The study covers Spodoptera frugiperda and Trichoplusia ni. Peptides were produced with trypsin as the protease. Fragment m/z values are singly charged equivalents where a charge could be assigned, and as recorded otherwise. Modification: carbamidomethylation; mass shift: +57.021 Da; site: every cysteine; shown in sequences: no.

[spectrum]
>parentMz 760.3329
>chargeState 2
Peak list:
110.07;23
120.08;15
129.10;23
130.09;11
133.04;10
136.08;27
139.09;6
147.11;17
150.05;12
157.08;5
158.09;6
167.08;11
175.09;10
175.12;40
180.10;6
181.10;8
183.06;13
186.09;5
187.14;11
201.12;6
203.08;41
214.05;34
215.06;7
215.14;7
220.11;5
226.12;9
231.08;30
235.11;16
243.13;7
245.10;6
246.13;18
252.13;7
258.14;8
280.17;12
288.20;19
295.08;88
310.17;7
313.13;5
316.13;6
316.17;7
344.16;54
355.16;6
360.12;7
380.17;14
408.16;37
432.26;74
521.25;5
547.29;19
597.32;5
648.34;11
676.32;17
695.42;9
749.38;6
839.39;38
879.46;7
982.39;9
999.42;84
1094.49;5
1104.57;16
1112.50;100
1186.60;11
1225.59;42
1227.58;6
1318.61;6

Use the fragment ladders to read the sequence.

Since the precursor at m/z 760.3329 has charge 2+, its neutral mass is 1518.651 Da.

y ions: C-terminus first, starting mass water plus a proton (19.018):
y1 175.12: +156.10 = R
y2 288.20: +113.08 = L/I
y4 432.26: +144.06 = a gap that may be G + S (this step gives no order)
y5 547.29: +115.03 = D
y6 676.32: +129.03 = E
y7 839.39: +163.07 = Y
y8 999.42: +160.03 = C(+57.02)
y9 1112.50: +113.08 = L/I
y10 1225.59: +113.09 = L/I
Taking the last y ion from MH+ leaves 294.07 = a mass that would fit M(+15.99) + M(+15.99)

b fragments, read from the N-terminus, starting with one proton (1.007):
b2 295.08: +294.07 = a mass that would fit M(+15.99) + M(+15.99)
b3 408.16: +113.08 = L/I
b4 521.25: +113.09 = L/I

That gives <294.07>LLCYED<144.06>LR; these steps do not settle the rest. L stands for leucine or isoleucine, which have the same mass.

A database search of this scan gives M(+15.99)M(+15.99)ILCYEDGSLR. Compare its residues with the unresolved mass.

The gap of 294.07 is M(+15.99)M(+15.99), calculated 294.071.
The gap of 144.06 is GS, calculated 144.053.
The peptide's calculated mass is 1518.652 Da.

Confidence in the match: 99%
Fragment annotation: y1 at 175.12, y2 at 288.20, y4 at 432.26, y5 at 547.29, y6 at 676.32, y7 at 839.39, y8 at 999.42, y9 at 1112.50, y10 at 1225.59, b2 at 295.08, b3 at 408.16, b4 at 521.25, y1-17 at 158.09, y8-17 at 982.39, y9-18 at 1094.49, b2-64 at 231.08, b3-64 at 344.16, a3 at 380.17, SL internal at 201.12, GSL internal at 258.14, imm C(cam) at 133.04, imm Y at 136.08